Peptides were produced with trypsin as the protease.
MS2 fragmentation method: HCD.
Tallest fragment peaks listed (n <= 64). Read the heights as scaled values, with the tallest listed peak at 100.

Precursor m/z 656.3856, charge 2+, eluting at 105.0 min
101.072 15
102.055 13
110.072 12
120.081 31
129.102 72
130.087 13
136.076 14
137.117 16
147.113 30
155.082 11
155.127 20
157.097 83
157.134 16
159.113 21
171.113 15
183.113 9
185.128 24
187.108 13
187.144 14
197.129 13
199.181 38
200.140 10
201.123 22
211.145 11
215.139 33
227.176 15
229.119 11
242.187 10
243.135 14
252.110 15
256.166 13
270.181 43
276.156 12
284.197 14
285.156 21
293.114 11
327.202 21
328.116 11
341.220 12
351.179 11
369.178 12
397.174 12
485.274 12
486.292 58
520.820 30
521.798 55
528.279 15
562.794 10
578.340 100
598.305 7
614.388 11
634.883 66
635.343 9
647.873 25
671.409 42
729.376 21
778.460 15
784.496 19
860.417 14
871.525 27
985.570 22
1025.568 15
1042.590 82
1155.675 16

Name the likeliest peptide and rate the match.
(+43.01)-LIGNSLGKPLEK
Posterior probability: 0.99

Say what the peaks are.
102.055 [Imm-E], 129.102 [a1], 130.087 [y1-NH3], 147.113 [y1], 157.097 [b1], 171.113 [int(IG)], 183.113 [int(SL-H2O)], 201.123 [int(SL)], 211.145 [int(PL)], 215.139 [int(LE-CO)], 242.187 [a2], 243.135 [int(LE)], 270.181 [b2], 276.156 [y2], 285.156 [int(IGN)], 327.202 [b3], 486.292 [y4], 521.798 [y10 2+], 528.279 [b5], 578.340 [y11 2+], 614.388 [y5], 647.873 [parent-NH3 2+], 671.409 [y6], 784.496 [y7], 871.525 [y8], 985.570 [y9], 1025.568 [y10-NH3], 1042.590 [y10], 1155.675 [y11]

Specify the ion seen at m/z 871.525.
The signal at m/z 871.525 corresponds to y8, namely the last 8 residues (SLGKPLEK), charge 1+.

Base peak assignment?
The peak at m/z 578.340 is assigned to y11 2+, which represents the last 11 residues (IGNSLGKPLEK), charge 2+.